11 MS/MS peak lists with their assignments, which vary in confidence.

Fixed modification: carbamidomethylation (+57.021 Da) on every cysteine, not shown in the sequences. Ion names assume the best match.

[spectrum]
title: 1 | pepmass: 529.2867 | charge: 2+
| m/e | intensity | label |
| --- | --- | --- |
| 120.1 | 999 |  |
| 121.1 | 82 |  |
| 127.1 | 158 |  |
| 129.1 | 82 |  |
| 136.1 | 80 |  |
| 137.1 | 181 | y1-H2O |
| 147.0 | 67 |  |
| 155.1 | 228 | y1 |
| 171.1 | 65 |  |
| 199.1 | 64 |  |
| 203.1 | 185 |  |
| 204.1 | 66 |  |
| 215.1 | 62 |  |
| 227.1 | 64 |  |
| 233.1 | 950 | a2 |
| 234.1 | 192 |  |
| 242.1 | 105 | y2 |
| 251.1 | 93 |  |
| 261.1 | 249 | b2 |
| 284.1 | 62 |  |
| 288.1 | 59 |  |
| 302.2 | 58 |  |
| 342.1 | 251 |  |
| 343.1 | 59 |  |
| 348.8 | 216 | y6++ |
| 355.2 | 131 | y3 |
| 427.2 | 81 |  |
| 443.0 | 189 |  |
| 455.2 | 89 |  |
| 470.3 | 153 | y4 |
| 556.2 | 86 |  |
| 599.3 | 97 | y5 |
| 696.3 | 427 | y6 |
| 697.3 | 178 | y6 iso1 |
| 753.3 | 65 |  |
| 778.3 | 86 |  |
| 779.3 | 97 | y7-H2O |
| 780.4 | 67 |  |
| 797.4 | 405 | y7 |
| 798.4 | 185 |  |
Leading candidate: FITPEDLSK(+8) [confident, 99%]
PTMs: a heavy SILAC label on K9 | Error: +0.5 ppm | Backbone bonds with an ion: 7 of 8 | Species: Homo sapiens

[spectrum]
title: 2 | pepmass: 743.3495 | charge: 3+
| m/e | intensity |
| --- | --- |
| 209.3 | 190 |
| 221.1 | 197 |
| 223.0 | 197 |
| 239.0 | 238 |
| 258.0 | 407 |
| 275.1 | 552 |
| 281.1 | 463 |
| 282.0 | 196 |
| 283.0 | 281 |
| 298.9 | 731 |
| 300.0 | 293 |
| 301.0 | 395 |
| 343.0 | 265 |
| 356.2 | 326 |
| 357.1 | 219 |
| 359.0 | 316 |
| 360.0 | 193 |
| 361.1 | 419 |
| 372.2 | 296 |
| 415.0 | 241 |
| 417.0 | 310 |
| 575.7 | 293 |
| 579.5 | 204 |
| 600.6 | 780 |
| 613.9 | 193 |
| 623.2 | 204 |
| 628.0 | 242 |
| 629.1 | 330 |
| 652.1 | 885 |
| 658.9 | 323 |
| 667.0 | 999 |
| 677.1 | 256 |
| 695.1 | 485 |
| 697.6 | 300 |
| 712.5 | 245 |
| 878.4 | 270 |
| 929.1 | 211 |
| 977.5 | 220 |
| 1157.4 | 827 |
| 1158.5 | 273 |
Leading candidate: no peptide assigned

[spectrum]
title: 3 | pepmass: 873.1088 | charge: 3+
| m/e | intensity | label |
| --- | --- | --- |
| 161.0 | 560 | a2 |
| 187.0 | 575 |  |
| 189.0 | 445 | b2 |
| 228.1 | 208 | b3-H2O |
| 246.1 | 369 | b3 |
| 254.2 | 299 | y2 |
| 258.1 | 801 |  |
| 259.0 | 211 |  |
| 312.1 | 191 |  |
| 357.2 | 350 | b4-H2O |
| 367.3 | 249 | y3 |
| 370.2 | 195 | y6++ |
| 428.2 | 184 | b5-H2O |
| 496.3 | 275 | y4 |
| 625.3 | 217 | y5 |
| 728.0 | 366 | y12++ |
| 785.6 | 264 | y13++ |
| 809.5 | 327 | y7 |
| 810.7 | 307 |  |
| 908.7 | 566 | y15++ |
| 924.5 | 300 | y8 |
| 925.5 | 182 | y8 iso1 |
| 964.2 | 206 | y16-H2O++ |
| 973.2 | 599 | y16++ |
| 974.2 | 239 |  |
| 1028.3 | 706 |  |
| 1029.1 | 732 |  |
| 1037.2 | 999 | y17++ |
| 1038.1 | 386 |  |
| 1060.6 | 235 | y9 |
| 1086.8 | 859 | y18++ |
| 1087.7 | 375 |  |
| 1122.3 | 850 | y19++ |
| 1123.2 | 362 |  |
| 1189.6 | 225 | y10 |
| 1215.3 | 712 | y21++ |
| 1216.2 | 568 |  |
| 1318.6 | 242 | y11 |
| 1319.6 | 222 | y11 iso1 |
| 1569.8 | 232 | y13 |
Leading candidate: GMGEAVQEFVDK(+8)EEK(+8)DAIEELVK(+8) [confident, 99%]
PTMs: a heavy SILAC label on K12, a heavy SILAC label on K15 and a heavy SILAC label on K23 | Error: -0.4 ppm | Backbone bonds with an ion: 19 of 22 | Species: Homo sapiens

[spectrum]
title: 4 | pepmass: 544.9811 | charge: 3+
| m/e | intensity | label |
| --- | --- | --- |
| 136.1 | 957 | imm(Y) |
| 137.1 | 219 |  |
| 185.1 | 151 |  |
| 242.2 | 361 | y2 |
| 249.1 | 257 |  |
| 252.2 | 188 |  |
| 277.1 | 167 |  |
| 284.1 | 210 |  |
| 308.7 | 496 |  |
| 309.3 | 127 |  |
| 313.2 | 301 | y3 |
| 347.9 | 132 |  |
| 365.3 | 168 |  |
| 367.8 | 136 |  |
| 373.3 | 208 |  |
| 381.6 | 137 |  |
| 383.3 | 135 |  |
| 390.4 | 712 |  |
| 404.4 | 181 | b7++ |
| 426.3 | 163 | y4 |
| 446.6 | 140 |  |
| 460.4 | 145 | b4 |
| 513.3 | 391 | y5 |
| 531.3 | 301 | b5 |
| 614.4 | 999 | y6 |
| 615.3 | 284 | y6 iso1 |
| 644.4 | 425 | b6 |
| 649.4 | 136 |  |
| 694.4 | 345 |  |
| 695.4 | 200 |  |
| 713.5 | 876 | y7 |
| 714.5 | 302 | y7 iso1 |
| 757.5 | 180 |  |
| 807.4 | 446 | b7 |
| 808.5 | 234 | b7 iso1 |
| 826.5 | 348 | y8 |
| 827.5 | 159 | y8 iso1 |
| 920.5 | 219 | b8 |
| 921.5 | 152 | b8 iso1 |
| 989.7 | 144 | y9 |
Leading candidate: HK(+8)DAAIYLVTSLASK(+8) [confident, 98%]
PTMs: a heavy SILAC label on K2 and a heavy SILAC label on K15 | Error: -0.2 ppm | Backbone bonds with an ion: 10 of 14 | Species: Homo sapiens

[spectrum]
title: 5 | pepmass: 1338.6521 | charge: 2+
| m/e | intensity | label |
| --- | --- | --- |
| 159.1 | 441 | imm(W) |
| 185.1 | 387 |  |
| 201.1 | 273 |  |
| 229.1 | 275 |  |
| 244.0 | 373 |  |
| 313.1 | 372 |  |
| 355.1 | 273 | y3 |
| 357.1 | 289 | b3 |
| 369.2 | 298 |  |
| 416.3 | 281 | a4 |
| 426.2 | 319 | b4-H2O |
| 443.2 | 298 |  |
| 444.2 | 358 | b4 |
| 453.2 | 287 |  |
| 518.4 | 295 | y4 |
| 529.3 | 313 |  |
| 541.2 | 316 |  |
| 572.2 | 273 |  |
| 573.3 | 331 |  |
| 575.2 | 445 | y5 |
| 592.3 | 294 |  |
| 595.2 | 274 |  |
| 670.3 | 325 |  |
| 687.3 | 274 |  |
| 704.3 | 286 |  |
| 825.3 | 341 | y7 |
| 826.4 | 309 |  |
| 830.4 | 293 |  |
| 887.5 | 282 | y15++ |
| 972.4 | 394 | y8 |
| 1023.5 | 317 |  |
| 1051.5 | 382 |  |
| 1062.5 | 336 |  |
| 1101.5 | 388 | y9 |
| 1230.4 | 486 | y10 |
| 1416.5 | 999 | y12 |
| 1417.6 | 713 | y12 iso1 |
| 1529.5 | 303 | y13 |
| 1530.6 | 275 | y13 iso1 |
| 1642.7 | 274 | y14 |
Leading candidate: IGWSLTTSGMLLGEEEFSYGYSLK(+8) [confident, 99%]
PTMs: a heavy SILAC label on K24 | Error: -0.9 ppm | Backbone bonds with an ion: 13 of 23 | Species: Homo sapiens

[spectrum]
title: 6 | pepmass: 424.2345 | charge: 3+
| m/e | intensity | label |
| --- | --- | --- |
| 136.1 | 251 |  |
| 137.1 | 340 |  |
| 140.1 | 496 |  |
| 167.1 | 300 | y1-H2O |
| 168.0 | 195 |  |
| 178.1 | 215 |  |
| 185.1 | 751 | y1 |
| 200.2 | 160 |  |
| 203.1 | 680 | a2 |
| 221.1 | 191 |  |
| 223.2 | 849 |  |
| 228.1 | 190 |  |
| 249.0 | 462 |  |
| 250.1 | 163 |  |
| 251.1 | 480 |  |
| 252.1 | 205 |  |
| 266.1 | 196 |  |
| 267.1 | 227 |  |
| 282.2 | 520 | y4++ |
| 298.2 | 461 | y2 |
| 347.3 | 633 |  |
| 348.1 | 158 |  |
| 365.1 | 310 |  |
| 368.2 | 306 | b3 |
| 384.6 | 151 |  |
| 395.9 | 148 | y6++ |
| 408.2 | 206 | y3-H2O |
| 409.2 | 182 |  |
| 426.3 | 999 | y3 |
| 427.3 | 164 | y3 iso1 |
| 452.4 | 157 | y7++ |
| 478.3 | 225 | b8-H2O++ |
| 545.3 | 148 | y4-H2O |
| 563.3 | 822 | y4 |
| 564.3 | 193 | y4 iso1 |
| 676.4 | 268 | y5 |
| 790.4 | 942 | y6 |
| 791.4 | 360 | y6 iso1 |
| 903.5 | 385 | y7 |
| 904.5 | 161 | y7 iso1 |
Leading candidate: TEHINIHQLR(+10) [confident, 99%]
PTMs: a heavy SILAC label on R10 | Error: -0.1 ppm | Backbone bonds with an ion: 7 of 9 | Species: Homo sapiens

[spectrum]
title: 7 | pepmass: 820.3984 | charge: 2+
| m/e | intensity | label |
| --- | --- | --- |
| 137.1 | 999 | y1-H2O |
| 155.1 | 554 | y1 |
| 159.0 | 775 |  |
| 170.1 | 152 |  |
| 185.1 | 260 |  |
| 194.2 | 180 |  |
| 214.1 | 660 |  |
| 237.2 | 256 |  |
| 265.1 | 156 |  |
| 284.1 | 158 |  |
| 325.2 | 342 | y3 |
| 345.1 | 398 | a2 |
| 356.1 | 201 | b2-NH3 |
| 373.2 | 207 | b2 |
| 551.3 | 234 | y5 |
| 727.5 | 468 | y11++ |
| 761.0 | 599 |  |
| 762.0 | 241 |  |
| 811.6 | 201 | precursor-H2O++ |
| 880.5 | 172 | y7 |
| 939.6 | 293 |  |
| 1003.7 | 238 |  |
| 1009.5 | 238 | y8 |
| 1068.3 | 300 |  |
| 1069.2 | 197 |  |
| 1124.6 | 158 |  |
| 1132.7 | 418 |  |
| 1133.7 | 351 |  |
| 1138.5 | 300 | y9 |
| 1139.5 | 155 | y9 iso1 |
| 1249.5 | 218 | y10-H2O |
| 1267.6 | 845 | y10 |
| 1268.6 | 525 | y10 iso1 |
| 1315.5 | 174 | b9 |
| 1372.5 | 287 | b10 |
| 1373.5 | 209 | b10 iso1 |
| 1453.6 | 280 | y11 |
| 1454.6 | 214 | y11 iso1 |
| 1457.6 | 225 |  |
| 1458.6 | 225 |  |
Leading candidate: WWEEER(+10)YPEGIK(+8) [confident, 99%]
PTMs: a heavy SILAC label on R6 and a heavy SILAC label on K12 | Error: +1.5 ppm | Backbone bonds with an ion: 9 of 11 | Species: Homo sapiens

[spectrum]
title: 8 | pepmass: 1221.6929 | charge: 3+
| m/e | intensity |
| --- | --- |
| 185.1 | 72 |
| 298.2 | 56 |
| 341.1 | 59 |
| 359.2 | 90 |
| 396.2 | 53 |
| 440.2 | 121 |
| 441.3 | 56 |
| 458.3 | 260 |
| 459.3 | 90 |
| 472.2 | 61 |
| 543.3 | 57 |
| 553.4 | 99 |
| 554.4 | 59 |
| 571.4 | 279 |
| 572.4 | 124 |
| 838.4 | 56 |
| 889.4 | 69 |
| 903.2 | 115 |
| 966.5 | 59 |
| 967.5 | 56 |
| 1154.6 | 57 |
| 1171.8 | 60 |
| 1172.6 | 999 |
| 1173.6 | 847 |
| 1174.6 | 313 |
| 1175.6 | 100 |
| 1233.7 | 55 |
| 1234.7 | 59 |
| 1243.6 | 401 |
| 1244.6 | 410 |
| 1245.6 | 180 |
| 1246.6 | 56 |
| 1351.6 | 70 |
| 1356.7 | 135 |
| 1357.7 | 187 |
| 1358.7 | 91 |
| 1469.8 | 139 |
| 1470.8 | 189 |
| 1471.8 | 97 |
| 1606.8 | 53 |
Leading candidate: unknown

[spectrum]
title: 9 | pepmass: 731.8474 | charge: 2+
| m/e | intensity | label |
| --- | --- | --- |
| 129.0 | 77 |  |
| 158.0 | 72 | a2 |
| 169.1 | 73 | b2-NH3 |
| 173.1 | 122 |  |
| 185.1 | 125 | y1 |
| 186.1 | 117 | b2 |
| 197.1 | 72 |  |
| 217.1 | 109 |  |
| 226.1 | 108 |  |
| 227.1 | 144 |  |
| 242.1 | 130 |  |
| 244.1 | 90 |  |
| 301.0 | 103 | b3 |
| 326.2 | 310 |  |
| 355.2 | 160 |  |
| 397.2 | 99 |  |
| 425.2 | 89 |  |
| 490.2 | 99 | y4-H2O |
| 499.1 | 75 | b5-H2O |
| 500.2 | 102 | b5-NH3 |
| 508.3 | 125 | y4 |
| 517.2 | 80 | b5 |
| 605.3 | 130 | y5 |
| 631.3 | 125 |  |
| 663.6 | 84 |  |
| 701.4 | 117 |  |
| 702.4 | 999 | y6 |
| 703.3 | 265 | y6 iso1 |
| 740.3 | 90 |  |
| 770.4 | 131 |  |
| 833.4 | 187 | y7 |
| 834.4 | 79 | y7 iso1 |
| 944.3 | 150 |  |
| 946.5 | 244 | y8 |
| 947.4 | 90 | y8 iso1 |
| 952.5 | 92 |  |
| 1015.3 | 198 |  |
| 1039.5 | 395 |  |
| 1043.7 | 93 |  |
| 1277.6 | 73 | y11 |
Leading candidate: NADSELMPPPPER(+10) [confident, 99%]
PTMs: a heavy SILAC label on R13 | Error: +0.3 ppm | Backbone bonds with an ion: 8 of 12 | Species: Homo sapiens

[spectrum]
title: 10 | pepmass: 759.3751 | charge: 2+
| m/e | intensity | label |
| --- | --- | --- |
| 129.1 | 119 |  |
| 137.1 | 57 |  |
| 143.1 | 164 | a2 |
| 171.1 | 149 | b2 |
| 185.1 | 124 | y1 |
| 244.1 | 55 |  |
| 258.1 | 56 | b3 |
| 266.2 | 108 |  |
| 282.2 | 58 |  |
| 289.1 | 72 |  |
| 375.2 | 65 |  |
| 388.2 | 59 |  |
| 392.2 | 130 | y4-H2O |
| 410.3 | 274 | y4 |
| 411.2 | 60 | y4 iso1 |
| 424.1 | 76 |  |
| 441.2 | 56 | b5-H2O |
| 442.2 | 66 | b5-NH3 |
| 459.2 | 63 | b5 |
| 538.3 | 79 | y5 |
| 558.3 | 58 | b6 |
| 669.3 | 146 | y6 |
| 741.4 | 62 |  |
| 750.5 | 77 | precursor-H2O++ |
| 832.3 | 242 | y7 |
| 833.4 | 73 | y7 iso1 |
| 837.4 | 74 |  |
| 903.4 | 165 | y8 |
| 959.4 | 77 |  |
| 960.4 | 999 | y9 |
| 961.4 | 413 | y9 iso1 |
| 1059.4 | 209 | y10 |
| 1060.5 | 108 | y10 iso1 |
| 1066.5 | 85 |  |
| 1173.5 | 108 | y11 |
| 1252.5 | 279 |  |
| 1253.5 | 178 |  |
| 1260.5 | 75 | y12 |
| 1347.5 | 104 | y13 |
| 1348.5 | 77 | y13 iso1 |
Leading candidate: AVSSNVGAYMQPGAR(+10) [confident, 99%]
PTMs: a heavy SILAC label on R15 | Error: +1.6 ppm | Backbone bonds with an ion: 11 of 14 | Species: Homo sapiens

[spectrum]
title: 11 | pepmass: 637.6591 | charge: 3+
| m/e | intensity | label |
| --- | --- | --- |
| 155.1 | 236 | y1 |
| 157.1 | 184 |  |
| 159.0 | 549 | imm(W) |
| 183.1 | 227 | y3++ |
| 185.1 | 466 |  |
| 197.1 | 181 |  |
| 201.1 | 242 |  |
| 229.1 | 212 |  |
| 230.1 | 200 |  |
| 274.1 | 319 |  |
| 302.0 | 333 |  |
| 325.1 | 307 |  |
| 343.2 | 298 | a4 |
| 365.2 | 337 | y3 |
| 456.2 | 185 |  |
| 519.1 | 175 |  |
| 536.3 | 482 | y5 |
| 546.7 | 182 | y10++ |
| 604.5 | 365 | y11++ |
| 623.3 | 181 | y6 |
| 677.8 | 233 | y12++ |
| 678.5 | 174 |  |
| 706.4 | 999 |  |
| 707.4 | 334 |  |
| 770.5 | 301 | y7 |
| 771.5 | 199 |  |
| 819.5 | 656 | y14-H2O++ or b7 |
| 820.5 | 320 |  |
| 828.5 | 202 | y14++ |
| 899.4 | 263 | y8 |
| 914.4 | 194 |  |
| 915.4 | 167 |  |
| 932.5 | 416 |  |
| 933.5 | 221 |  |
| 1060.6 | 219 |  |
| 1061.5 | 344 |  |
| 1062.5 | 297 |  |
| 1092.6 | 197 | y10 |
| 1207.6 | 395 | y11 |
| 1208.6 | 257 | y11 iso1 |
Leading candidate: AAIDWFDGK(+8)EFSGNPIK(+8) [confident, 99%]
PTMs: a heavy SILAC label on K9 and a heavy SILAC label on K17 | Error: +0.5 ppm | Backbone bonds with an ion: 10 of 16 | Species: Homo sapiens

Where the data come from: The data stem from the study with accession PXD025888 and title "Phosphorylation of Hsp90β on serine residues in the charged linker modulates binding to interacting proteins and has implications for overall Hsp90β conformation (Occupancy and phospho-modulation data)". The biological source of the sample is Homo sapiens. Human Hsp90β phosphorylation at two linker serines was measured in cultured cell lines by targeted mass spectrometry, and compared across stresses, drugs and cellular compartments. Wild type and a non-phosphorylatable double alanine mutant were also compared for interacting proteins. Tandem mass spectra were obtained on Orbitrap Fusion. Expect fragment mass errors of up to 0.5 m/z.